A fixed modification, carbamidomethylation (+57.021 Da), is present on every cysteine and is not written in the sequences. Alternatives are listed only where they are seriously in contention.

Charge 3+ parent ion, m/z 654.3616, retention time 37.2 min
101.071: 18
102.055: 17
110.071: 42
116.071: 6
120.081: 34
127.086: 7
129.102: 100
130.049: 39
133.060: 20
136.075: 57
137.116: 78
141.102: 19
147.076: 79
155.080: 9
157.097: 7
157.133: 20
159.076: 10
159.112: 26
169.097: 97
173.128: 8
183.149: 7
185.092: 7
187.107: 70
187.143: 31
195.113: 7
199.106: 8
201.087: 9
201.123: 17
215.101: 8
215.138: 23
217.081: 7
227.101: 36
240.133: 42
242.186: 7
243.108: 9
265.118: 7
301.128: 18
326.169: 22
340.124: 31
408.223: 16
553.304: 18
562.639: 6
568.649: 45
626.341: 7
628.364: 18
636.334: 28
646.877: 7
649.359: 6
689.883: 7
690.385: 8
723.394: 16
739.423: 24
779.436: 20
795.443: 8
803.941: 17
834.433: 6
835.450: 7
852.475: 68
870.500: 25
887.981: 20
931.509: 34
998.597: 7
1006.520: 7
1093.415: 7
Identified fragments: 147.076 (y1) | 628.364 (y6) | 870.500 (y9) | 998.597 (y10) | 689.883 (y14++) | 739.423 (y15++) | 803.941 (y16++) | 852.475 (y17++) | 568.649 (y17+++) | 887.981 (y18++) | 931.509 (y19++) | 187.107 (b2) | 130.049 (y1-NH3) | 795.443 (y16-NH3++) | 169.097 (b2-H2O) | 240.133 (b3-H2O) | 159.112 (a2) | 127.086 (int PG-CO) | 129.102 (int VG-CO) | 155.080 (int PG) | 157.097 (int VG) | 159.076 (int SA) | 187.143 (int LT-CO) | 199.106 (int PE-CO) | 215.138 (int LT) | 227.101 (int PE) | 326.169 (int PEV) | 101.071 (imm. Q) | 102.055 (imm. E) | 110.071 (imm. H) | 690.385 (y14++ 13C)
Proposed sequence: VSAPEVSVGHKGGKPGLTIQ (confidence 0.99)
Modifications: none | Monoisotopic mass: 1960.0742 Da | Protein's organism: Homo sapiens | Measured neutral mass: 1960.063 Da

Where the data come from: Taxonomy: Homo sapiens. Experimental condition: material: cell lysate; method: SILAC, Q Exactive; silac pair: MCF-10A vs MCF-7. The experiment used HCD for fragmentation.